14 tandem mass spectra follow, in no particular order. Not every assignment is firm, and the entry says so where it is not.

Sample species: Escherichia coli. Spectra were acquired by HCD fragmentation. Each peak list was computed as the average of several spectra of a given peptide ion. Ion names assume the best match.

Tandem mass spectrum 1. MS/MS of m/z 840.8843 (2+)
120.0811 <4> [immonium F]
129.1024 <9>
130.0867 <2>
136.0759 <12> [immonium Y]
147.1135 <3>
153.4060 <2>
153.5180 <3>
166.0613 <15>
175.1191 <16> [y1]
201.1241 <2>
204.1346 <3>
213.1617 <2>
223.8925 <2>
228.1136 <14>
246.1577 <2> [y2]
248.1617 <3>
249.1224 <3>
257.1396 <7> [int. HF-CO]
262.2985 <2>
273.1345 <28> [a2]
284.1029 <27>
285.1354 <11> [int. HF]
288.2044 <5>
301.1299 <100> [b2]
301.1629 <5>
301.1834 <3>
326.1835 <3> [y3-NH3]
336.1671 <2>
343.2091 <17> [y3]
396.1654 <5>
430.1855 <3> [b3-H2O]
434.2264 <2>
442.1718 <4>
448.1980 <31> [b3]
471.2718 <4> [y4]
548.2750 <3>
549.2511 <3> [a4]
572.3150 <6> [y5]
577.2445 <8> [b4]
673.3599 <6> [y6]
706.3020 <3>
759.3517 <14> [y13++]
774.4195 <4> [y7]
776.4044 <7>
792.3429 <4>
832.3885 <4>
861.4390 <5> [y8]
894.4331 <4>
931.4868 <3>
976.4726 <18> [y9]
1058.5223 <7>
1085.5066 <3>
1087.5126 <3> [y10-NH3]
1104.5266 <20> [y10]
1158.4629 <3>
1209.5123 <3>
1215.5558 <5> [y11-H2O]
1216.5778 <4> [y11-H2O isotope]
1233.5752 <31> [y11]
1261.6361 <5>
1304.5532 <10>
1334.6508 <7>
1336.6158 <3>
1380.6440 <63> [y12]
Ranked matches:
1) YHFEQS[Formyl]STTTQPAR	80%
2) YHFEQSS[Formyl]TTTQPAR	15%

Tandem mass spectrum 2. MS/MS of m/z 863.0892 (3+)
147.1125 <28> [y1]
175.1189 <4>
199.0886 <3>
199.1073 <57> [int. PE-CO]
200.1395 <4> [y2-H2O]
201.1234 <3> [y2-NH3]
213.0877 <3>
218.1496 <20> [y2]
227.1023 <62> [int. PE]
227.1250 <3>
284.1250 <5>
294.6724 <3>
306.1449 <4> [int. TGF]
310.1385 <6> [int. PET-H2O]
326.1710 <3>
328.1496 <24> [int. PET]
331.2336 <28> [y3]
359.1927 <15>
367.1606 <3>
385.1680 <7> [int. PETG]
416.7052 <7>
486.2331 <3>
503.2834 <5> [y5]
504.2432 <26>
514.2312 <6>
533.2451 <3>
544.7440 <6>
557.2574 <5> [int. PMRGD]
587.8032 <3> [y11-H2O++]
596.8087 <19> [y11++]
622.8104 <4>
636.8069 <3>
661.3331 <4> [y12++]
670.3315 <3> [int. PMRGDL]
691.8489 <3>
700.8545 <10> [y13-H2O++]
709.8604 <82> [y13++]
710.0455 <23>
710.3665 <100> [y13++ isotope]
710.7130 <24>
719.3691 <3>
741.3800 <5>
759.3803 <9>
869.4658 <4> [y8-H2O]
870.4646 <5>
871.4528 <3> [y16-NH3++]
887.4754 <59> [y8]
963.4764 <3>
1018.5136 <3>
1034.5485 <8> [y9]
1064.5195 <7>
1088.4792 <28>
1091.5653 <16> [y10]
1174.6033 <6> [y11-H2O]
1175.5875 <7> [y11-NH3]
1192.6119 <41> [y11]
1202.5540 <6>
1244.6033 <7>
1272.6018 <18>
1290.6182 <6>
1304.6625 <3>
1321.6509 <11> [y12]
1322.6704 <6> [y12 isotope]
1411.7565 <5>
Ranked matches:
1) M[Oxidation]SDYKSTLNLPETGFPMRGDLAK	90%

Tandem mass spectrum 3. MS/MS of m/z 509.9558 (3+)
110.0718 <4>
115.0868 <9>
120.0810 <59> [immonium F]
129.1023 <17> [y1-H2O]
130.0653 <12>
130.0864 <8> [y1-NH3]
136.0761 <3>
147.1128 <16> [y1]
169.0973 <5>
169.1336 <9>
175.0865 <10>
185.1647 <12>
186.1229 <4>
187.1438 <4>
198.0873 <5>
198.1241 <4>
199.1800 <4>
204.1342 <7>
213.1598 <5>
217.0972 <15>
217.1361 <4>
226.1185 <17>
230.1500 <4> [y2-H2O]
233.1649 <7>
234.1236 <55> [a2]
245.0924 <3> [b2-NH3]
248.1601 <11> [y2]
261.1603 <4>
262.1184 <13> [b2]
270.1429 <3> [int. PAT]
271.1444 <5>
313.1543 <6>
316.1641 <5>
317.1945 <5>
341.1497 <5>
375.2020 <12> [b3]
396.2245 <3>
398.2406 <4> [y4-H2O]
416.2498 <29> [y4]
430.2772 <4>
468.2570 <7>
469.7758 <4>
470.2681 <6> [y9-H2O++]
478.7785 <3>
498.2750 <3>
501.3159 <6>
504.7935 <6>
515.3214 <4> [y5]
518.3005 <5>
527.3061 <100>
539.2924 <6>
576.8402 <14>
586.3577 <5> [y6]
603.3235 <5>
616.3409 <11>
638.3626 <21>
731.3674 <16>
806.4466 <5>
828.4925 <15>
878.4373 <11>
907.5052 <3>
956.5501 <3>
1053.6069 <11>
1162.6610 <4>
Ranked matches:
1) NFLVPQGK[Carboxymethyl]AVPATK	99%

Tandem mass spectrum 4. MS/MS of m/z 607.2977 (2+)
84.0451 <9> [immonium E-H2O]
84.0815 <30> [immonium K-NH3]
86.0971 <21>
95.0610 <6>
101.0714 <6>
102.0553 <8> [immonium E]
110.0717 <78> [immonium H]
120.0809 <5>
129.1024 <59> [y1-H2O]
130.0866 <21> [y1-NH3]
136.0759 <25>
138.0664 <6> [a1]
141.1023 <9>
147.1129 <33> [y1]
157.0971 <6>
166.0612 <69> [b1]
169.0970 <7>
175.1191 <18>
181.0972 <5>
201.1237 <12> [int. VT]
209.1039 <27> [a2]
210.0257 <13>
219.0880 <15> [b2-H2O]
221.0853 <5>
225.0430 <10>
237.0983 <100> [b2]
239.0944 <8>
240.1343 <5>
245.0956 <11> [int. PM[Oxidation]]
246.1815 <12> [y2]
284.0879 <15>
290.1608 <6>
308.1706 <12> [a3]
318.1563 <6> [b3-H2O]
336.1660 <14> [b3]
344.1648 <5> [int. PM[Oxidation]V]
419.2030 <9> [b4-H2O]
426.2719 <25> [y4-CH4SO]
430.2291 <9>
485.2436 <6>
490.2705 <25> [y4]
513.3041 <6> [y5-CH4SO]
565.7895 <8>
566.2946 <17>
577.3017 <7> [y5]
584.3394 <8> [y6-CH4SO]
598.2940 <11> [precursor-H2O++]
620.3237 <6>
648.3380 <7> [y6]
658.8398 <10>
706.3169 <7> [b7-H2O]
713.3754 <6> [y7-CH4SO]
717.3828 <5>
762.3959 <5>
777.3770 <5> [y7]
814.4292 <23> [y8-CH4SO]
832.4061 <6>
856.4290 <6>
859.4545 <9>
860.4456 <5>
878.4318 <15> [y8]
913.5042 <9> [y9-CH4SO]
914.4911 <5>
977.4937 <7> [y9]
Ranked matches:
1) [Formyl]-HAVTEASPM[Oxidation]VK	99%

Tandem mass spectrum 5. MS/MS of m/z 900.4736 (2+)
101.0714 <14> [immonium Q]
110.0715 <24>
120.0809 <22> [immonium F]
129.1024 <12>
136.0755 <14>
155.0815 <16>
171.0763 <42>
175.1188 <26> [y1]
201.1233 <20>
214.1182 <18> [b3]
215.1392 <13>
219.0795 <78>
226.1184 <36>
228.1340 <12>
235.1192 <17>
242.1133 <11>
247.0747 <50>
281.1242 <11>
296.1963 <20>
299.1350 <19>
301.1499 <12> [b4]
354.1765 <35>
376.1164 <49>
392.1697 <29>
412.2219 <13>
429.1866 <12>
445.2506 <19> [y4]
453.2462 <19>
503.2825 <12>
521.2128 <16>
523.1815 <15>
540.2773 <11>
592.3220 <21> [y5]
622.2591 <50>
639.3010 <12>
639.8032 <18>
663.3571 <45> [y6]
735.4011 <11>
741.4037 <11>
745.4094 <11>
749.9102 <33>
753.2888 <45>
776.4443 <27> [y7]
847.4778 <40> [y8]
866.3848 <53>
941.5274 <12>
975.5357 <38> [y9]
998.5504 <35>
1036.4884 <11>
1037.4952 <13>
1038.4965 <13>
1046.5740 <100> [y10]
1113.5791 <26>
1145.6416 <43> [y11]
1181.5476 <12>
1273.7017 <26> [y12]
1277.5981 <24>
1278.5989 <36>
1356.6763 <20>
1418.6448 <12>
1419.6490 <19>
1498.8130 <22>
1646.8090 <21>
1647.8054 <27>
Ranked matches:
1) GGVSPQ[Deamidated]QVAQAIAFAQAR	95%

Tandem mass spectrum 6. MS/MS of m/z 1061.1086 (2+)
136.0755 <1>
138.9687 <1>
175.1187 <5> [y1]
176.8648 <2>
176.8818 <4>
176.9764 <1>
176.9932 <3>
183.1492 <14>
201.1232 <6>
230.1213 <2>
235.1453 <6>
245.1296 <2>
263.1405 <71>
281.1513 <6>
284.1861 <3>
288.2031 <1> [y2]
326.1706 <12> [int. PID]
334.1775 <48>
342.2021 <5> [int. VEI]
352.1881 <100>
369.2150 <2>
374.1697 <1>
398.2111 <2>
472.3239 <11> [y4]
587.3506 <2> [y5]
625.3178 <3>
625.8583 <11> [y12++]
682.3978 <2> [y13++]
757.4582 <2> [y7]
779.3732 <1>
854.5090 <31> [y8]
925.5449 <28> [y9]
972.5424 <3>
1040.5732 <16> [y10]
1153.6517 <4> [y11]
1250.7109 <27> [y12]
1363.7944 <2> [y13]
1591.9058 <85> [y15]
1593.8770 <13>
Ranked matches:
1) M[Oxidation]LIRVEIPIDAPGIDALLR	99%

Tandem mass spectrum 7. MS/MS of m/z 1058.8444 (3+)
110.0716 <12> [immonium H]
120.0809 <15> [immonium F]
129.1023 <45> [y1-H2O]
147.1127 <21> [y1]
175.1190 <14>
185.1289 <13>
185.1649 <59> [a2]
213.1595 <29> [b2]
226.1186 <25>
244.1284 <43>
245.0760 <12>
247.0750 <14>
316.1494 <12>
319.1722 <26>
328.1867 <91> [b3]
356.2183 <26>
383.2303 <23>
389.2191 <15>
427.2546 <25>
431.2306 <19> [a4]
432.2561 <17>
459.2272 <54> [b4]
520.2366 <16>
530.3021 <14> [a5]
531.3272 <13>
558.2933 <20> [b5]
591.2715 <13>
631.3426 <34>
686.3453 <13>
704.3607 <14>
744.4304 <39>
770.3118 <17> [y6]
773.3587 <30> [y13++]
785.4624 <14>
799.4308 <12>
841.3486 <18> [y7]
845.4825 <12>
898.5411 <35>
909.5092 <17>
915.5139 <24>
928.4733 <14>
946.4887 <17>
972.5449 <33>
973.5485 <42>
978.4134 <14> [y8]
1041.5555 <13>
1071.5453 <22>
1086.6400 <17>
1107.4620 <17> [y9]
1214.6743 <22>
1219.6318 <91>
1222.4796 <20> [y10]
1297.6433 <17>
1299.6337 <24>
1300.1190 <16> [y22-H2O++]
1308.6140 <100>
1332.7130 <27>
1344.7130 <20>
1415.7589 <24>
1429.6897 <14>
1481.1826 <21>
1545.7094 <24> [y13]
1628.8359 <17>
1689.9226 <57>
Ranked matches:
1) LVDMVPEELR[Deamidated]DIFAPLIDEHAYSDEEK	90%

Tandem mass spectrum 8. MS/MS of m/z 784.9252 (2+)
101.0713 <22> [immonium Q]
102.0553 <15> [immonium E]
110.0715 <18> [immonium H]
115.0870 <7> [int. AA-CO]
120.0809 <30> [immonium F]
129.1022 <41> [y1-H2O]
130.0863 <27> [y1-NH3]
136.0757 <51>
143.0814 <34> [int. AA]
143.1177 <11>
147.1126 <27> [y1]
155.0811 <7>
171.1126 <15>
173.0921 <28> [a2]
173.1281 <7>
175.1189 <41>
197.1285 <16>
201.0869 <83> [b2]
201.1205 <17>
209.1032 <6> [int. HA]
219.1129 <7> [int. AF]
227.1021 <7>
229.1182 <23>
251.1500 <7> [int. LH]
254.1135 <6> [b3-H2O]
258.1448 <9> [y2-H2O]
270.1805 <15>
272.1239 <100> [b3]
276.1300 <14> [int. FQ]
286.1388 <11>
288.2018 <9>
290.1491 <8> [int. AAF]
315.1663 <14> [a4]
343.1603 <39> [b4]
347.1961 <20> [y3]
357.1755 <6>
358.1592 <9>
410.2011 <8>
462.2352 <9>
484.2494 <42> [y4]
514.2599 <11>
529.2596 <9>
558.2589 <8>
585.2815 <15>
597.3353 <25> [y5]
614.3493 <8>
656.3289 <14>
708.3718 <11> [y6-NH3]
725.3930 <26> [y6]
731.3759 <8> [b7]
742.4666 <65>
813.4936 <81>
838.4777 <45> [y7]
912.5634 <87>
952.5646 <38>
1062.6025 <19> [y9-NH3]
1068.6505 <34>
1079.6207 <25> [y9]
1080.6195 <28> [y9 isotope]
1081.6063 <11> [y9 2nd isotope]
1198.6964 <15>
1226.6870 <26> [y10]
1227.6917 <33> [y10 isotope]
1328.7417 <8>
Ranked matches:
1) AEAAFQLLQLHAEK	99%

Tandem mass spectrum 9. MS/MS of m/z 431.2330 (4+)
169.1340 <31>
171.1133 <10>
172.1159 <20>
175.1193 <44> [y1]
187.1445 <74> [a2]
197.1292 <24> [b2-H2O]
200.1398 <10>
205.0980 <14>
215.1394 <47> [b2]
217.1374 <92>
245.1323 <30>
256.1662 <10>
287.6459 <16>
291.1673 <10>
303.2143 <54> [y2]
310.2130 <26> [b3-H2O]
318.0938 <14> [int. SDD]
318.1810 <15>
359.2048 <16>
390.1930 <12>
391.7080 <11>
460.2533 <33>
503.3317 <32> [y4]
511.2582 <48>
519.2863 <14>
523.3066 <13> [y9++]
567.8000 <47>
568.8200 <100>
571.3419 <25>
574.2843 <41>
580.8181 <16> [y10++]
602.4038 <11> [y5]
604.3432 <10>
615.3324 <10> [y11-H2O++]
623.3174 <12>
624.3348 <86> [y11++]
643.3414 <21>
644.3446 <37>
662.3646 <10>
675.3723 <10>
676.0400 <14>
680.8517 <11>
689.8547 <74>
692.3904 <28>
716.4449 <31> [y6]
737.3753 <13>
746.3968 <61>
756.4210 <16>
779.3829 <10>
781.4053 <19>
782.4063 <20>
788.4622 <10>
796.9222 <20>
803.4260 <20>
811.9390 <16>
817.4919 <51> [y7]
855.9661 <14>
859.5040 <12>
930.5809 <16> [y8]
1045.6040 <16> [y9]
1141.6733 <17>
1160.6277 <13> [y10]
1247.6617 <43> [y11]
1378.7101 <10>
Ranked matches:
1) LTLM[Oxidation]SDDLTNVTVKR	99%

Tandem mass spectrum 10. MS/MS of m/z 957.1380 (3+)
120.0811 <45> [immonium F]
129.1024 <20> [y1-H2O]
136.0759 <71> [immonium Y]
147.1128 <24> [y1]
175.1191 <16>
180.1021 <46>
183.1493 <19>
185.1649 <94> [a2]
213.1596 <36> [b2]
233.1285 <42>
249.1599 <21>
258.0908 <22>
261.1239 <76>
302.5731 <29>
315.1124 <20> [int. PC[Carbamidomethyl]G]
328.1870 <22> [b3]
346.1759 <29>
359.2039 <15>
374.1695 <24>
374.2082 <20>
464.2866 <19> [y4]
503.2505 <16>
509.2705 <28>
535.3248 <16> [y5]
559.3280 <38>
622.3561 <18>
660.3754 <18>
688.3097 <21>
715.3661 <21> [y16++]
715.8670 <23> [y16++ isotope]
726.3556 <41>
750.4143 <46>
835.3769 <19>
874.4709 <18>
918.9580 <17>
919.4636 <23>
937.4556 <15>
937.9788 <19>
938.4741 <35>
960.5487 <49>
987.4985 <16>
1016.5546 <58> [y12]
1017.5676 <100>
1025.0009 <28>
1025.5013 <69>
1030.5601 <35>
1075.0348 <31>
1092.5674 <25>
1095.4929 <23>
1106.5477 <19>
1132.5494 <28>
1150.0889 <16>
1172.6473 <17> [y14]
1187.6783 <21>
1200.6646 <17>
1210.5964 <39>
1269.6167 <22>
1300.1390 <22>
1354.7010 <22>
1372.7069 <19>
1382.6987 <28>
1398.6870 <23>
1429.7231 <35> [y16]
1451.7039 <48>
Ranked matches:
1) IVDADNPLFVY[Phospho]LPC[Carbamidomethyl]GVGGGPGGVAFGLK	90%

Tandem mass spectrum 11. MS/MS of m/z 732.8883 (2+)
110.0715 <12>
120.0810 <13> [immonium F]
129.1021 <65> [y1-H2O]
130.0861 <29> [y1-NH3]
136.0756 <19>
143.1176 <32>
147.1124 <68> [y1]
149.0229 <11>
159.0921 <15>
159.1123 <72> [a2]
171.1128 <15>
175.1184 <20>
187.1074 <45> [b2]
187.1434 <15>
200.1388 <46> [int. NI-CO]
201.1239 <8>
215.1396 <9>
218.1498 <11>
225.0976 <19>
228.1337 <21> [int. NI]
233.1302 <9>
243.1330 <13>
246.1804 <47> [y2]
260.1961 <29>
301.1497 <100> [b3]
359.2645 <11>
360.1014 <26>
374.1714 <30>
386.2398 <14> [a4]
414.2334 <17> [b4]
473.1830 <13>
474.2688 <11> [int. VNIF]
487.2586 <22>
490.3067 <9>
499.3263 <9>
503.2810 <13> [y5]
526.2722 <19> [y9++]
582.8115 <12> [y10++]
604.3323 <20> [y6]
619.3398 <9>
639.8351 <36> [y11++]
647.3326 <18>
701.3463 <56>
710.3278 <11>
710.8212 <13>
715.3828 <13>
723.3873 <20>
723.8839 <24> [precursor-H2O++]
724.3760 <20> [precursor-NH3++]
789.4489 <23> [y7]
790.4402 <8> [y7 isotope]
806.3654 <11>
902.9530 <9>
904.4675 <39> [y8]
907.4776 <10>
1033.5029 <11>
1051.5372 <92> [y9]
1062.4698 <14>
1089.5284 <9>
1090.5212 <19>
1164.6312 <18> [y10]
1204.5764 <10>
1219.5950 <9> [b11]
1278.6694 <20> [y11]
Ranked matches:
1) SVNIFDK[Carbamidomethyl]TGAEVK	95%

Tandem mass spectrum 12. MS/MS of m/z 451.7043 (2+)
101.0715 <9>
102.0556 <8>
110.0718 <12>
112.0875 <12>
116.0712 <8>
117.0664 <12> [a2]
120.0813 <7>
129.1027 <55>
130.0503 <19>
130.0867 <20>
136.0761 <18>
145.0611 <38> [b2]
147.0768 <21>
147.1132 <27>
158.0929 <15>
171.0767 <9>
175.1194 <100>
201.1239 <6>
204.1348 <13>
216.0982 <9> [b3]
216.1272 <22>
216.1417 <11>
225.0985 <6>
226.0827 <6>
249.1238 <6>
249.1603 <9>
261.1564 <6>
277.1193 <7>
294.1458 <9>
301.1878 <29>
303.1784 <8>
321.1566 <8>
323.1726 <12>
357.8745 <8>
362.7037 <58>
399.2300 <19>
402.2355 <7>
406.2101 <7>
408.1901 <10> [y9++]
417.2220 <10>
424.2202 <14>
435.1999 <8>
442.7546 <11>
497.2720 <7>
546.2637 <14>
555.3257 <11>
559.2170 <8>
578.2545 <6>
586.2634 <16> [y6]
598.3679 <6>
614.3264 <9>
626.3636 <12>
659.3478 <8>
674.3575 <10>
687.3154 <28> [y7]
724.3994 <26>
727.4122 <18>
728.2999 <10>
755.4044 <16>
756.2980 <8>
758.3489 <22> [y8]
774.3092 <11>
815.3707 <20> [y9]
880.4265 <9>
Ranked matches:
1) SGATTMAGGK, carrying a sodium ion in place of a proton (+21.982 Da) at an undetermined site	90%

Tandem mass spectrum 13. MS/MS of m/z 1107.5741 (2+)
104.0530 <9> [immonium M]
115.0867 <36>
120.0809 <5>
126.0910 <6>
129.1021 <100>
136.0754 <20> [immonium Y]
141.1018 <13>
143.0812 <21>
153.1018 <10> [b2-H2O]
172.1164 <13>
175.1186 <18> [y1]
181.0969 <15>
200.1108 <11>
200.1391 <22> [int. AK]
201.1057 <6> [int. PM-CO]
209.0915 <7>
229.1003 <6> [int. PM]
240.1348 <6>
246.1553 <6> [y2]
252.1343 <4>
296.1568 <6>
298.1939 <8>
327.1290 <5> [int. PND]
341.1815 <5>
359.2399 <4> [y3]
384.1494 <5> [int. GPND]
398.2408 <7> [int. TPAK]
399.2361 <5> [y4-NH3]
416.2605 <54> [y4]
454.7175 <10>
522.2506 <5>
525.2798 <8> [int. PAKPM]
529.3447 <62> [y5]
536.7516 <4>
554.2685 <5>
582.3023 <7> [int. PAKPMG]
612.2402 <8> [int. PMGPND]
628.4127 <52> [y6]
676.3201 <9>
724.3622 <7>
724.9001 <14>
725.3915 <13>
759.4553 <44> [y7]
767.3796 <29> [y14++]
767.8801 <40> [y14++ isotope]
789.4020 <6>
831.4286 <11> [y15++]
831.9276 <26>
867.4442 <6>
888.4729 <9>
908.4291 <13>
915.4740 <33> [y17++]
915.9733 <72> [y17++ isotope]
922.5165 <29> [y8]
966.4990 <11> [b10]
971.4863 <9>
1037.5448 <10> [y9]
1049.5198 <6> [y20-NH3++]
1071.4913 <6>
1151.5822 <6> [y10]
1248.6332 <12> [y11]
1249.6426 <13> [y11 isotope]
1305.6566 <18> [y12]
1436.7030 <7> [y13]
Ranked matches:
1) VAP[Oxidation]TPAKPMGPNDYMVIGLAR	80%
2) VAPTPAKPM[Oxidation]GPNDYMVIGLAR	10%
3) VAPTP[Oxidation]AKPMGPNDYMVIGLAR	5%

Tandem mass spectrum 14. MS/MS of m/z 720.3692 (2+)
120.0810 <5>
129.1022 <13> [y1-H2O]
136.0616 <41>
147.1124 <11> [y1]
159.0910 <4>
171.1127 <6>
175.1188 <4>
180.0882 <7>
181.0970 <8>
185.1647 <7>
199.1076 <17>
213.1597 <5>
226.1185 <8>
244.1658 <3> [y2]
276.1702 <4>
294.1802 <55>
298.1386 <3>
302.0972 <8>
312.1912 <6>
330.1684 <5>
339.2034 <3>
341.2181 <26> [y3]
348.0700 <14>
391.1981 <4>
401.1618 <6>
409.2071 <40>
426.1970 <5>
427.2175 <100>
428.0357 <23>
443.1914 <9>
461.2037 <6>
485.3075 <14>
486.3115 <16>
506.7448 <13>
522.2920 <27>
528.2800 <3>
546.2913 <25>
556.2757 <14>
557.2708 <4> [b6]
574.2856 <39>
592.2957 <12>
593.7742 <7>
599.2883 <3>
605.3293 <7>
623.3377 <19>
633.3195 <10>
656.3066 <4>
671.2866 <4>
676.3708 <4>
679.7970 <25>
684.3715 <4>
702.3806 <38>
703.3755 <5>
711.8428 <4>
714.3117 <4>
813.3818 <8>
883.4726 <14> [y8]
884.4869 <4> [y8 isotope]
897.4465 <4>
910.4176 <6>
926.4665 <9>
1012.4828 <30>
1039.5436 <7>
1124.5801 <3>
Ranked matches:
1) AGNSNLPNTMVPPK	90%